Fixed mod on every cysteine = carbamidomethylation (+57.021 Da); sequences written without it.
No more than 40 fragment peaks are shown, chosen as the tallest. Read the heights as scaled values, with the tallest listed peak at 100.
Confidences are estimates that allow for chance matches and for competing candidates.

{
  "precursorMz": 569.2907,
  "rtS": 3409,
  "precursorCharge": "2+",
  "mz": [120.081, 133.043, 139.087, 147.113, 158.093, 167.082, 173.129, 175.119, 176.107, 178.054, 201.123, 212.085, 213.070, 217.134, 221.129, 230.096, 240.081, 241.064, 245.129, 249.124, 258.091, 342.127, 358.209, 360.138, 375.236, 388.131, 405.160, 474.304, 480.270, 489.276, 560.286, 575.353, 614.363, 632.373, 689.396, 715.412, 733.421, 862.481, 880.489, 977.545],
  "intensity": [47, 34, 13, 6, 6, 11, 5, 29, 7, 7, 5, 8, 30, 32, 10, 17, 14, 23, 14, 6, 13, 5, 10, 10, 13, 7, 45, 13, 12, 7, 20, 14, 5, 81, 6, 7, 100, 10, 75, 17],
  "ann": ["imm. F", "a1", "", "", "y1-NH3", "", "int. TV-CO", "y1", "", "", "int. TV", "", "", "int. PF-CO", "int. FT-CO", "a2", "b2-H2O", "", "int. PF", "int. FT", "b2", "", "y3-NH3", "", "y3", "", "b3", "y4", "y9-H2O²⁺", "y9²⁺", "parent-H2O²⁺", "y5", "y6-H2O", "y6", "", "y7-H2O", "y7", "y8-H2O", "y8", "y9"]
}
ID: CPFTGTVSIR
Conf.: 99%
Competing matches: nothing close
PTMs: only the fixed ones; Mass error: +1.8 ppm; Matched intensity: 83%; Cleavages seen: 8 of 9; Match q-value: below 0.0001; Measured neutral mass: 1136.567 Da; Order taken from the database: S8-I9

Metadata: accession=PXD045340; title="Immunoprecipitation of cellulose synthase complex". The sample originates from Arabidopsis thaliana. Experimental condition: material: seedlings; genotype: expressing LTi6b-GFP; treatment: control bait LTi6b-GFP; time: 10 days old; extract: GFP-Trap immunoprecipitation, on-bead trypsin digest. Proteolysis: trypsin. Tandem mass spectra were obtained on Q Exactive by means of HCD fragmentation.